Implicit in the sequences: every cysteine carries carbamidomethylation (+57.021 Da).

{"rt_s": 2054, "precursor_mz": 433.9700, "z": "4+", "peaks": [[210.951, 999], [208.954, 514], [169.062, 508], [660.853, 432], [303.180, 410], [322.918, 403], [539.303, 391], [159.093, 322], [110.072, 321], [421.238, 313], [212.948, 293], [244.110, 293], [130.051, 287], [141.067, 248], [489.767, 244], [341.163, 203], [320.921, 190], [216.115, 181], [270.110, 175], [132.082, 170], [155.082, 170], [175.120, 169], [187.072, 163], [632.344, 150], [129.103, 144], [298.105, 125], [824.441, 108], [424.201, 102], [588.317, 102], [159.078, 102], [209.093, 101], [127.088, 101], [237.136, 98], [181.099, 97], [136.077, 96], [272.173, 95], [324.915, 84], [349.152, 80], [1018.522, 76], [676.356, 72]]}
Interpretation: EGEPGWVHPRGVEQR (99%)
Molecular formula: C75H113N25O23; Calculated mass: 1731.8441 Da; Mass error: +3.9 ppm; Explained intensity: 54%; Source protein: Galactosylgalactosylxylosylprotein 3-beta-glucuronosyltransferase 3 (B3GAT3, O94766); Protein positions: 147-161; Residues whose order the peaks leave open: E1-G2, E3-P4, P9-R10, G11-E13
Peak identities:
110.072 → H immonium
127.088 → int(PG-CO)
155.082 → int(PG)
159.078 → a2
159.093 → W immonium
169.062 → b2-H2O
175.120 → y1
187.072 → b2
216.115 → int(GW-CO)
237.136 → int(VH)
244.110 → int(GW)
298.105 → b3-H2O
303.180 → y2
341.163 → int(PGW)
421.238 → y7++
489.767 → y8++
539.303 → y9++
588.317 → y5
632.344 → y10++
660.853 → y11++
824.441 → y7-NH3

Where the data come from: Species of origin: Homo sapiens. Cleavage enzyme: trypsin. For these spectra the fragmentation method was HCD.